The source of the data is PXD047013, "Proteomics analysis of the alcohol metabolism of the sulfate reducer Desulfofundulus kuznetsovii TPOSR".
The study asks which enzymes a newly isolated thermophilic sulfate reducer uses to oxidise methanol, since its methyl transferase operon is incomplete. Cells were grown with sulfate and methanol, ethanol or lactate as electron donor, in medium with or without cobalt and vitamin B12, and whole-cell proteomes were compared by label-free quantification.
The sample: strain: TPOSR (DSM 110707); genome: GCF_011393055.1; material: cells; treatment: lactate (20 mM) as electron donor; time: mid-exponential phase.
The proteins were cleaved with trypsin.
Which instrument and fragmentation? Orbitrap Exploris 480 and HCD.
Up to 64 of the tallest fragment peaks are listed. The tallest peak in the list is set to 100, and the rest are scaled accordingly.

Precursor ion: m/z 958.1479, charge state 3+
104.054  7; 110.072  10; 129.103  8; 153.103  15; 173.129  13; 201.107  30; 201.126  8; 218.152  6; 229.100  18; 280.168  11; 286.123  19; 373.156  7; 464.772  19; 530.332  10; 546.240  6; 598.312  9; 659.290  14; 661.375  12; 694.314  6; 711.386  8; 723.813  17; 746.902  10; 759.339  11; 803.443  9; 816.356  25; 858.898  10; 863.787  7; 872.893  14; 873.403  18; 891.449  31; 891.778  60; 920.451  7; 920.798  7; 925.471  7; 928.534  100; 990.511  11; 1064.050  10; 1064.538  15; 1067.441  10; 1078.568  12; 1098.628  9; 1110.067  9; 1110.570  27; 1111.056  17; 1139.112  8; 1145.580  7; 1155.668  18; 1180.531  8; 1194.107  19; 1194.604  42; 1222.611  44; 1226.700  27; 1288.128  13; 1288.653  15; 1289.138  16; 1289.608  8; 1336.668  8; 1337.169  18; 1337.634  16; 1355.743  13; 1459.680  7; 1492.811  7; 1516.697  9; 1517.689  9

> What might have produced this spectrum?
LAPM(+15.99)GPFFM(+15.99)QDLHEAGGIPAVMAQLAK
How sure: 0.98

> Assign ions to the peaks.
  218.15 y2+
  530.33 y5+
  661.38 y6+
  928.53 y9+
  464.77 y9++
  1098.63 y11+
  1155.67 y12+
  1226.70 y13+
  1355.74 y14+
  1492.81 y15+
  746.90 y15++
  803.44 y16++
  1145.58 y21++
  1194.11 y22++
  1222.61 y23++
  920.45 y26+++
  1517.69 b13+
  129.10 y1-H2O+
  201.13 y2-NH3+
  373.16 APM(+15.99)G internal
  546.24 PM(+15.99)GPF internal
  104.05 imm(M)
  110.07 imm(H)
  1194.60 y22++ iso1